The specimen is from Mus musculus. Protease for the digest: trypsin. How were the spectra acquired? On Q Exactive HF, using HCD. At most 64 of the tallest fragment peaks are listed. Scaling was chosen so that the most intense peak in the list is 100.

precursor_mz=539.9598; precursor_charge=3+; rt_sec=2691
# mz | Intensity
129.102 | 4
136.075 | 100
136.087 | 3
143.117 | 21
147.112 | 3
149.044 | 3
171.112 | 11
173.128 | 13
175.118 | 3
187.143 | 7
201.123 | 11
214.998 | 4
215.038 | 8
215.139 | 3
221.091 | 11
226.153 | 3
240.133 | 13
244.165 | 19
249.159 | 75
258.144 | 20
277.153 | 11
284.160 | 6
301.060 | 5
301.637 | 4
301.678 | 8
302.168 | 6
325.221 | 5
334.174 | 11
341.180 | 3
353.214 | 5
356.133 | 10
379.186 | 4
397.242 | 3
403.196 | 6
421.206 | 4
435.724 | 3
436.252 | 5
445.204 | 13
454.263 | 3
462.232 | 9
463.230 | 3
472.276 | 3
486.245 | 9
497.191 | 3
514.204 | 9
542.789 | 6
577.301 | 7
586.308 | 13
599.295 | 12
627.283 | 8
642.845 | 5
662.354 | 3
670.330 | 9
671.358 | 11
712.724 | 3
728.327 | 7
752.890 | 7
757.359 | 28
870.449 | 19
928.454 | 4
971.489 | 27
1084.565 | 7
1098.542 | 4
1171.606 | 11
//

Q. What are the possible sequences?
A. IYGLSLTLSAHW(+31.99)PK
Match confidence: fairly high

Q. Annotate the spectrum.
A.
- 147.112: y1
- 244.165: y2
- 462.232: y3
- 599.295: y4
- 670.330: y5
- 757.359: y6
- 379.186: y6++
- 870.449: y7
- 435.724: y7++
- 971.489: y8
- 486.245: y8++
- 1084.565: y9
- 542.789: y9++
- 1171.606: y10
- 586.308: y10++
- 642.845: y11++
- 671.358: y12++
- 752.890: y13++
- 277.153: b2
- 334.174: b3
- 129.102: y1-H2O
- 226.153: y2-H2O
- 445.204: y3-NH3
- 577.301: y10-H2O++
- 662.354: y12-H2O++
- 249.159: a2
- 143.117: int GL-CO
- 171.112: int GL
- 173.128: int LS-CO
- 187.143: int LT-CO
- 201.123: int LS
- 215.139: int LT
- 221.091: int YG
- 240.133: int GLS-H2O
- 258.144: int GLS
- 284.160: int SLT-H2O
- 302.168: int SLT
- 356.133: int HW(+31.99)
- 421.206: int YGLS
- 514.204: int SAHW(+31.99)
- 136.075: immonium Y